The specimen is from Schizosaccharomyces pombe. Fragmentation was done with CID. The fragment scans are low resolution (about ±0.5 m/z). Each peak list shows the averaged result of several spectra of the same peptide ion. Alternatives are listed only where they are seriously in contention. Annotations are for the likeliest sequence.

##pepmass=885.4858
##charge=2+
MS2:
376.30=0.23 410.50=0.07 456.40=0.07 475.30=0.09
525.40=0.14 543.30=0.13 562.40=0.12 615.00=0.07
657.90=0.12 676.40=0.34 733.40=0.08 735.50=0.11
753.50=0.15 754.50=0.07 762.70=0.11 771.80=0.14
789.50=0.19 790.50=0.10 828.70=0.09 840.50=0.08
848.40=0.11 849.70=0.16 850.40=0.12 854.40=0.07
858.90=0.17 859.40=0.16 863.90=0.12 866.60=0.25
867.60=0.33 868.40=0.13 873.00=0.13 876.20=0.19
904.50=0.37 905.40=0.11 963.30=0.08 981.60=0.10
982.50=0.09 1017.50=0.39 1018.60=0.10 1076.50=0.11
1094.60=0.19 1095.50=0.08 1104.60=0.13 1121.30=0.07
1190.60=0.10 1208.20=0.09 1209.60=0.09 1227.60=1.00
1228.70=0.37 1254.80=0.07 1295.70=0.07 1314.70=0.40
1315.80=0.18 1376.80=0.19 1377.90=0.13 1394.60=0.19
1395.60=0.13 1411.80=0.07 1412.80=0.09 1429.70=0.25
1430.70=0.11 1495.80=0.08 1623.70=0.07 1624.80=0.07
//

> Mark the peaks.
y3 +TQK at 376.30, y4 +V at 475.30, y5 +S at 562.40, y6 +N at 676.40, y7 +I at 789.50, y8 +D at 904.50, y9 +L at 1017.50, y11 +PI at 1227.60, y12 +S at 1314.70, y12++ at 657.90, y13 +D at 1429.70, y15++ +LL at 828.70, b5 at 456.40, b6 +S at 543.30, b8 +PI at 753.50, b9 +L at 866.60, b10 +D at 981.60, b11 +I at 1094.60, b13 +NS at 1295.70, b14 +V at 1394.60, b15 +T at 1495.80, b16 +Q at 1623.70, y11-H2O at 1209.60, y13-H2O at 1411.80, y13-NH3 at 1412.80, b6-H2O at 525.40, b8-H2O at 735.50, b9-H2O at 848.40, b11-H2O at 1076.50, b12-H2O at 1190.60, b14-H2O at 1376.80, b8 isotope at 754.50, y7 isotope at 790.50, y8 isotope at 905.40, y9 isotope at 1018.60, b11 isotope at 1095.50, y11 isotope at 1228.70, y12 isotope at 1315.80, b14-H2O isotope at 1377.90, b14 isotope at 1395.60, y13 isotope at 1430.70, b16 isotope at 1624.80

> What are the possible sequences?
GGLLDSPILDINSVTQK
Conf.: near certain, 99%